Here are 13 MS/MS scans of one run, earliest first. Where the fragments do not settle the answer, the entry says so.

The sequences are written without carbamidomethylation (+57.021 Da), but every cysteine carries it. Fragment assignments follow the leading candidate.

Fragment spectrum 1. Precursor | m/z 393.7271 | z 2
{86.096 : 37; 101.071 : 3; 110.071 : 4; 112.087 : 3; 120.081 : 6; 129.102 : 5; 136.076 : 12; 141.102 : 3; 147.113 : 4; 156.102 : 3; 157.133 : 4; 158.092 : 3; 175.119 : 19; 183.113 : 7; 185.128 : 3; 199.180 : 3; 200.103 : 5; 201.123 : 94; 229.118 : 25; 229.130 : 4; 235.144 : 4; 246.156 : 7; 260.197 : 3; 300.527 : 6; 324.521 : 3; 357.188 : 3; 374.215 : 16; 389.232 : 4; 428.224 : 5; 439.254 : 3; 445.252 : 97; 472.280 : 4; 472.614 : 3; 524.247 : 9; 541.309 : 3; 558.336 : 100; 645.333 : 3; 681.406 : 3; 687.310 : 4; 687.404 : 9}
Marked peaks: 175.119 = y1 +R, 246.156 = y2 +A, 374.215 = y3 +Q, 445.252 = y4 +A, 558.336 = y5 +I, 229.118 = b2 +DL, 158.092 = y1-NH3, 229.130 = y2-NH3, 357.188 = y3-NH3, 428.224 = y4-NH3, 541.309 = y5-NH3, 201.123 = a2, 157.133 = internal IA-CO, 185.128 = internal IA, 200.103 = internal AQ, 86.096 = immonium L/I, 101.071 = immonium Q, 112.087 = immonium R-NH3
First choice: DLIAQAR
Confidence in the match: 0.85
Also possible: another sequence or form [0.15]
Formula: C33H59N11O11
Explained intensity: 80%
Measured neutral mass: 785.440 Da

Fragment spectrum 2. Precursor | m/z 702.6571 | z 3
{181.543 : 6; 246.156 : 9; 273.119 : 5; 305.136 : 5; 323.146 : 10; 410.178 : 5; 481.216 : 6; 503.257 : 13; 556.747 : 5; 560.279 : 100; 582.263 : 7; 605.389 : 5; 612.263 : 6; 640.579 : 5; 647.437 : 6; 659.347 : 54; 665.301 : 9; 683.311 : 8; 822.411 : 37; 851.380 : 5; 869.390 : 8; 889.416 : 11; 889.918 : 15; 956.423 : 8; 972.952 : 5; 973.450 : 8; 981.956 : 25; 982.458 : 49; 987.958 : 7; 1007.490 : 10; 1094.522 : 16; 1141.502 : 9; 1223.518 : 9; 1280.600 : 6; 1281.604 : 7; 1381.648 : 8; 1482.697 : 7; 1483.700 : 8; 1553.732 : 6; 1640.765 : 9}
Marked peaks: none
First choice: no confident match
Measured neutral mass: 2104.949 Da

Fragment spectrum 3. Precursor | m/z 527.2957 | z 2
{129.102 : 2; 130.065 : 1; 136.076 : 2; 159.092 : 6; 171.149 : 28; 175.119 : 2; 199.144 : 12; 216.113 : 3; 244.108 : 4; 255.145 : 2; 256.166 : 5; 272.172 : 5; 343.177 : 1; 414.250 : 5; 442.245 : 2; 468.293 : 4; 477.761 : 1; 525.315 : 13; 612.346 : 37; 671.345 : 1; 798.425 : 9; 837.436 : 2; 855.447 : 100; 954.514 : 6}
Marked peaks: none
First choice: no confident match
Measured neutral mass: 1052.577 Da

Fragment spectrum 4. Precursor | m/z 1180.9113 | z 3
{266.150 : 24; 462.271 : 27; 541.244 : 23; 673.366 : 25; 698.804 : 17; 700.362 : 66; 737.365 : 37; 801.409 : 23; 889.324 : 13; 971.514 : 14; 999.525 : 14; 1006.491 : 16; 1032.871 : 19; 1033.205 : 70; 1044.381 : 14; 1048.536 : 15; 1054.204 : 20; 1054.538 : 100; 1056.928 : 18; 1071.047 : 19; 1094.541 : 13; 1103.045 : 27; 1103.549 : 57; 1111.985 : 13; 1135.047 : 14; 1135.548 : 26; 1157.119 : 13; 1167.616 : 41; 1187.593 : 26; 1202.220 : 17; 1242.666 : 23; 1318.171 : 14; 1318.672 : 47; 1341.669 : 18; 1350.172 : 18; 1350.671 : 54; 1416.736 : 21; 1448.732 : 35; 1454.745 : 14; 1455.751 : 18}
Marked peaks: none
First choice: no peptide assigned
Measured neutral mass: 3539.712 Da

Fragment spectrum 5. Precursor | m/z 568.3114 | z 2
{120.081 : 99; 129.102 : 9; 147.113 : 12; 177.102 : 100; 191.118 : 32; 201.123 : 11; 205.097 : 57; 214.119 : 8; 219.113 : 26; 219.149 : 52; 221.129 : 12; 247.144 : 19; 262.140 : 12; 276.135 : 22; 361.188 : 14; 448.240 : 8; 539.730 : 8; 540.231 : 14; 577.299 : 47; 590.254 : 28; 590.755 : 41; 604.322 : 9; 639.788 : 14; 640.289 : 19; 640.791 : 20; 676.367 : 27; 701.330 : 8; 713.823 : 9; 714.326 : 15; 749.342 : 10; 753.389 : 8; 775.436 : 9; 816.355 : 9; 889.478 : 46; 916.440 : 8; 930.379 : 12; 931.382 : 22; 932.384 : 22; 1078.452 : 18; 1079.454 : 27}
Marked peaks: none
First choice: none found
Measured neutral mass: 1134.608 Da

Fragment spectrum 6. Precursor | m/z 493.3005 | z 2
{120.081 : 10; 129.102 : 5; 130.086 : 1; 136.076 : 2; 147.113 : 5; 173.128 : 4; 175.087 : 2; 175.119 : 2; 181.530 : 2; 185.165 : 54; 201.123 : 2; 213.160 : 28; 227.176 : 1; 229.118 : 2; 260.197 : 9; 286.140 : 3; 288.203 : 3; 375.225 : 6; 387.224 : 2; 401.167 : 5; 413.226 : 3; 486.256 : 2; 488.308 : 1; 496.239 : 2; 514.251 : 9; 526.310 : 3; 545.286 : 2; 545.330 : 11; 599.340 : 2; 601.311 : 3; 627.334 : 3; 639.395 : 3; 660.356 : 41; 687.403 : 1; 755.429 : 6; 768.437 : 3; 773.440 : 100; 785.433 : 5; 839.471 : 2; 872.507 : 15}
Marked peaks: 147.113 = y1 +K, 260.197 = y2 +I, 773.440 = y7, 387.224 = y7 2+, 872.507 = y8 +V, 213.160 = b2 +LV, 129.102 = y1-H2O, 130.086 = y1-NH3, 755.429 = y7-H2O, 185.165 = a2, 173.128 = internal SI-CO, 201.123 = internal SI
First choice: LVDTLPSIK
Confidence in the match: 0.65
Also possible: another sequence or form [0.35]
Measured neutral mass: 984.586 Da

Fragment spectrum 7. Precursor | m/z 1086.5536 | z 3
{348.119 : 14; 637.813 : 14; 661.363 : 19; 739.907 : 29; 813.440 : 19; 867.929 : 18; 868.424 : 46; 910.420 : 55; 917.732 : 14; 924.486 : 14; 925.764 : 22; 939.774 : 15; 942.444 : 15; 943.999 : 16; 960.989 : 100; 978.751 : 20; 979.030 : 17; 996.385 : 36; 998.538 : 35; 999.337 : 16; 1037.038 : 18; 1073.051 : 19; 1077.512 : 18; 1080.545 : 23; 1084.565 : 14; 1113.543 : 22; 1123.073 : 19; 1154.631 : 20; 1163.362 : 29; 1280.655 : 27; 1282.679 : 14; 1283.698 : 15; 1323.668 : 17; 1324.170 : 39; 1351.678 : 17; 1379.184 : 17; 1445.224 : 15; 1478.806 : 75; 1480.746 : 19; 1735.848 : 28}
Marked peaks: none
First choice: unassigned
Measured neutral mass: 3256.639 Da

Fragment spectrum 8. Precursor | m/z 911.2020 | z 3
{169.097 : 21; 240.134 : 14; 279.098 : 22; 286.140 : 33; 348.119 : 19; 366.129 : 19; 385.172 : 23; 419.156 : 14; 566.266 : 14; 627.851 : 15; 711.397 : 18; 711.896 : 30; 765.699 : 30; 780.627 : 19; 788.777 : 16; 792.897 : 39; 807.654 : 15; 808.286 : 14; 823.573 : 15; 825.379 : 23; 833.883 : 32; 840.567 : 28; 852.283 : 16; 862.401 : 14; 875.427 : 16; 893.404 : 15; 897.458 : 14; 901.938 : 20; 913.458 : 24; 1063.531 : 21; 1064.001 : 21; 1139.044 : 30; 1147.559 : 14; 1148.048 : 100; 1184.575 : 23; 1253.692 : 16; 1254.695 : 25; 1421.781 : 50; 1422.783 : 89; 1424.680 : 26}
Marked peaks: none
First choice: unassigned
Measured neutral mass: 2730.584 Da

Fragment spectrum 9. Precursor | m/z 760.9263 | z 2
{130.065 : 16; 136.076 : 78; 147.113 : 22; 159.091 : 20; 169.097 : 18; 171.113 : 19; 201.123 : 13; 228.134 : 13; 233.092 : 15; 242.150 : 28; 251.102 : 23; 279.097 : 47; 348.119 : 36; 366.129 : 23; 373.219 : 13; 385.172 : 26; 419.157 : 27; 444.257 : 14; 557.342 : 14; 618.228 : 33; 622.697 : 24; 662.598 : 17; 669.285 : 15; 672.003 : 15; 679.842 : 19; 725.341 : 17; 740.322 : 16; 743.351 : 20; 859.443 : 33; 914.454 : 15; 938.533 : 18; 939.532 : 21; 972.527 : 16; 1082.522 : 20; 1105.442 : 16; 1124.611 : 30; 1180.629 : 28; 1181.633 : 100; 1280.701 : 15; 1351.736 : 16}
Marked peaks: 938.533 = y8, 1180.629 = y11 +GGQ, 171.113 = b2 +VA, 242.150 = b3 +A, 557.342 = y5-H2O, 136.076 = immonium Y, 939.532 = y8 isotope
First choice: VAAVGGQSYLSSILR
Confidence in the match: 0.65
Also possible: another sequence or form [0.35]
Measured neutral mass: 1519.838 Da

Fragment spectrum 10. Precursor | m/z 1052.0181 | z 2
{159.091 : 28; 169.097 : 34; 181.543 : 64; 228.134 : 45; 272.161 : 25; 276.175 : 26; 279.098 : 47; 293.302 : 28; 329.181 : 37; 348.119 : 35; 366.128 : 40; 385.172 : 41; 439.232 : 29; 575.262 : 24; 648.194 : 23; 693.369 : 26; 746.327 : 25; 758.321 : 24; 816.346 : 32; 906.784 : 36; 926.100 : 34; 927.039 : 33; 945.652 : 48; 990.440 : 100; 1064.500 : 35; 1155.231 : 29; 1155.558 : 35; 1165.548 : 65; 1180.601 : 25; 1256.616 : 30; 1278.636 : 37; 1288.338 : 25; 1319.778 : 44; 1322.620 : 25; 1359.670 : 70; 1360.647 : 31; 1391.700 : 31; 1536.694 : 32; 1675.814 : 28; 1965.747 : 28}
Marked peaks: none
First choice: unassigned
Measured neutral mass: 2102.022 Da

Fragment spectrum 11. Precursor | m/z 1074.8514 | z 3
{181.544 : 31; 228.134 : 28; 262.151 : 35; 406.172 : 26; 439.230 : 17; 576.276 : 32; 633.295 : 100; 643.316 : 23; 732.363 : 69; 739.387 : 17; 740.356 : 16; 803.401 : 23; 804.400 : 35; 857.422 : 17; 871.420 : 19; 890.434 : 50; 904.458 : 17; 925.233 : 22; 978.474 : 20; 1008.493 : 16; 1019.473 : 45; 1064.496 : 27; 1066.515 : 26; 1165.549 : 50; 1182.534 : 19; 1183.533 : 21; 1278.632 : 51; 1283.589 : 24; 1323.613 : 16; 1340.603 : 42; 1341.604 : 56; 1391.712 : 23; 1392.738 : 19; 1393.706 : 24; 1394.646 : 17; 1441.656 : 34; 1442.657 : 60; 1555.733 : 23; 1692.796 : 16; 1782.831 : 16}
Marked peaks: none
First choice: unidentified
Measured neutral mass: 3221.532 Da

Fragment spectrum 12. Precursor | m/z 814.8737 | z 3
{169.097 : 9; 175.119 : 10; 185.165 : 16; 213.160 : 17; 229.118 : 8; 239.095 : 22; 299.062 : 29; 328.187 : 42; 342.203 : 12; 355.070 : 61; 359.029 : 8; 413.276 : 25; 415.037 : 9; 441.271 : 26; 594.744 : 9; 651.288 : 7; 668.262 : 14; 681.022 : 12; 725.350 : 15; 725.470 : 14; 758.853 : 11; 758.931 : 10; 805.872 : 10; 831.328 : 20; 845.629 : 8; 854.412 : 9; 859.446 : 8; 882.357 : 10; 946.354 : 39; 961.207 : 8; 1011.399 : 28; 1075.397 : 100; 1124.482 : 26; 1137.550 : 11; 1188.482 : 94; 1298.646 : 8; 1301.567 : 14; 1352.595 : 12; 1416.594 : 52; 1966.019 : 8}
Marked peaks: none
First choice: unidentified
Measured neutral mass: 2441.599 Da

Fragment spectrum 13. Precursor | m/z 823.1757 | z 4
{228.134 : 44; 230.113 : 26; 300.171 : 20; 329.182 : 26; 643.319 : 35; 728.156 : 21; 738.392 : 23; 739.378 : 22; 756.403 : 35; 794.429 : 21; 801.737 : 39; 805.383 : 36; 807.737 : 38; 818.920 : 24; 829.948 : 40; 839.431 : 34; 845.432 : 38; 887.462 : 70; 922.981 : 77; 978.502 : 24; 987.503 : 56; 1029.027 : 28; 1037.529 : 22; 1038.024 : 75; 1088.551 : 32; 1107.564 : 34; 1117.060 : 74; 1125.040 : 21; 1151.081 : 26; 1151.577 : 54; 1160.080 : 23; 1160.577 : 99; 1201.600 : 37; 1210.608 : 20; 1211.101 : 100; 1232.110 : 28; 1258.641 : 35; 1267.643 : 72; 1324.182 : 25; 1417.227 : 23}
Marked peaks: none
First choice: no reliable match
Measured neutral mass: 3288.674 Da

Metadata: Species: Homo sapiens. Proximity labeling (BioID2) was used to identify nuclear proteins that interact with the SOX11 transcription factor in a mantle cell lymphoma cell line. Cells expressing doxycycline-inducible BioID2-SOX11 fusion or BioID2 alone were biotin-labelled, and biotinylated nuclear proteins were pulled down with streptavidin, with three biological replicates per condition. Sample conditions: strain: JVM2; material: nuclear protein extract; genotype: BioID2 only (control); treatment: doxycycline 0.1 ug/mL and biotin 50 uM; time: 24 h; extract: streptavidin pull-down of biotinylated proteins. Proteins were cut into peptides with trypsin. Fragmentation: HCD; instrument: Orbitrap Fusion Lumos.